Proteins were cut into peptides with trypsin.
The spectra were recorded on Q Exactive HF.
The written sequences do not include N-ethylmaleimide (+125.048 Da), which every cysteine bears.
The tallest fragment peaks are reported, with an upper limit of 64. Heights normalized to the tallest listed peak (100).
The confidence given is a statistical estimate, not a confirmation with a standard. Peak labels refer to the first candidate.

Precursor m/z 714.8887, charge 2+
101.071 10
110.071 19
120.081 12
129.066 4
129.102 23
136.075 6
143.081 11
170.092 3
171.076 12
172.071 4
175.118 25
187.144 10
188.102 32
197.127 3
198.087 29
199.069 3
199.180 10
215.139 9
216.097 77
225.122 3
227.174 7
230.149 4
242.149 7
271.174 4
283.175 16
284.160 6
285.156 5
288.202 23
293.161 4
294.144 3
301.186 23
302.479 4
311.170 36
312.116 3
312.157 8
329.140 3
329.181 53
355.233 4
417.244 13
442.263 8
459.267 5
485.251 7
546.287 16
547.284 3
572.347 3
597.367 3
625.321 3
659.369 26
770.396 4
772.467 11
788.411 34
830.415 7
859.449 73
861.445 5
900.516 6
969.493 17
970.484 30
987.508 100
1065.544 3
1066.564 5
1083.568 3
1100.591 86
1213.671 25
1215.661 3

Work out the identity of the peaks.
ion	m/z
immonium Q	101.071
y1	175.118
internal TL-CO	187.144
a2	188.102
internal TL-H2O	197.127
b2-H2O	198.087
b2-NH3	199.069
internal LL-CO	199.180
internal TL	215.139
b2	216.097
internal LL	227.174
internal LQ	242.149
y2-NH3	271.174
y2	288.202
a3	301.186
b3-H2O	311.170
b3-NH3	312.157
b3	329.181
internal LLQ	355.233
y3	417.244
b4	442.263
y8-H2O++	485.251
y4	546.287
y5	659.369
b7	770.396
y6	788.411
y7	859.449
y8-H2O	969.493
y8-NH3	970.484
y8	987.508
y9-NH3	1083.568
y9	1100.591
y10	1213.671

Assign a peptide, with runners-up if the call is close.
NTLLQAELEELR, high, 99%

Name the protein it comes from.
Myosin-6 (Myh6, P02563), residues 1679 to 1690 (shared; other genes: 1).

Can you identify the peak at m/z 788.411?
m/z 788.411 is labelled y6, which refers to the last 6 residues (ELEELR), charge 1+.

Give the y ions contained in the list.
y1, y2, y3, y4, y5, y6, y7, y8, y9 and y10.